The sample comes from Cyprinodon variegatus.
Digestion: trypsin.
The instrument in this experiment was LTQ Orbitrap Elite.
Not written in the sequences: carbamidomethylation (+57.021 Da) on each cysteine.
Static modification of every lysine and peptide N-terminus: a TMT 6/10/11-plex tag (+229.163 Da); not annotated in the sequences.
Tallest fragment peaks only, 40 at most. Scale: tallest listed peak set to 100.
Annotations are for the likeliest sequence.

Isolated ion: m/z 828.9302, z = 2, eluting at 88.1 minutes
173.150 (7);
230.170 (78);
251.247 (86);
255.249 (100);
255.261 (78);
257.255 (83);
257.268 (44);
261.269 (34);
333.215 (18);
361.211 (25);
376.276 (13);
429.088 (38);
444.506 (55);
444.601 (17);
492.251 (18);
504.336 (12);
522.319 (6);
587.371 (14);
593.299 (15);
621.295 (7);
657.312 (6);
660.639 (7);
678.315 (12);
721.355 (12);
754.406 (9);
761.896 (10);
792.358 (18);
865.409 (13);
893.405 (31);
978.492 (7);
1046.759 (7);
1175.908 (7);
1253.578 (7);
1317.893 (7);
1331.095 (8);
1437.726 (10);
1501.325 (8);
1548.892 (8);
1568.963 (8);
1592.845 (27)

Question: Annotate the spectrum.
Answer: 376.276 = y_1 +K, 504.336 = y_2 +Q, 361.211 = b_1 +M, 492.251 = b_2 +M, 621.295 = b_3 +E, 678.315 = b_4 +G, 792.358 = b_5 +N, 893.405 = b_6 +T, 587.371 = y_3-CH4SO, 333.215 = a_1, 593.299 = a_3, 865.409 = a_6, 230.170 = intact tag

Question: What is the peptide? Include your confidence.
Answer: MMEGNTLM[Oxidation]QK, probability 0.99

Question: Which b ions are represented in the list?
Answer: b1, b2, b3, b4, b5 and b6.

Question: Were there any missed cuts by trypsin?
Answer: No site was missed.

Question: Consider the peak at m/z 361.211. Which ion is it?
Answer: The ion observed at m/z 361.211 is b_1. It represents the first residue (M), charge 1+.

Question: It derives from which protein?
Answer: Glutathione S-transferase rho (A0A3Q2E7S7), residues 103 to 112.